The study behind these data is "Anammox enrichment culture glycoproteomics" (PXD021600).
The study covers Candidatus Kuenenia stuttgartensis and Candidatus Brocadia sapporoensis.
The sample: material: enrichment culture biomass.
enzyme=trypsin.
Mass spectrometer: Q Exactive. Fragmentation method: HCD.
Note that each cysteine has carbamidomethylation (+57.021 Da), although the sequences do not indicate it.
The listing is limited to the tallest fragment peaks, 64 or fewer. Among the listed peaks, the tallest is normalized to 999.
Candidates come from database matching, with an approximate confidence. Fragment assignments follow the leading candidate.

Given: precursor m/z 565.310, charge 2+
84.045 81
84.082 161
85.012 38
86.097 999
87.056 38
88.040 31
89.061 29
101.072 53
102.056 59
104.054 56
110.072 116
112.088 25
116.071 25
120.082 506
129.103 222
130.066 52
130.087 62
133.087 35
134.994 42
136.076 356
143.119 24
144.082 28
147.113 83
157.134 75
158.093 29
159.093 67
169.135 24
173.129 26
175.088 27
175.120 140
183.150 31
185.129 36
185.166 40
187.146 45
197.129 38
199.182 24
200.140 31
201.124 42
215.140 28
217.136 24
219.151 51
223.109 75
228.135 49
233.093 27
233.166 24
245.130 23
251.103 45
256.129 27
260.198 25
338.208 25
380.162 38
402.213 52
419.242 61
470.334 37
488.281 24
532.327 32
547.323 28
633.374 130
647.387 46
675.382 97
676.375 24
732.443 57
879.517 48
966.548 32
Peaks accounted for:
mz,ion
175.12,y1
419.24,y3
532.33,y4
633.37,y5
732.44,y6
879.52,y7
966.55,y8
251.10,b2
158.09,y1-NH3
402.21,y3-NH3
233.09,b2-H2O
380.16,b3-H2O
223.11,a2
173.13,internal VT-CO
187.15,internal TL-CO
197.13,internal TL-H2O
201.12,internal VT
215.14,internal TL
217.14,internal PF-CO
245.13,internal PF
86.10,imm L/I
112.09,imm R-NH3
120.08,imm F
136.08,imm Y
Possible sequences:
#1 YSFVTLPFR, probability 0.99
Calculated mass: 1128.5968 Da
Explained intensity: 58%
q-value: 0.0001
Residues the ladder does not order: P7-F8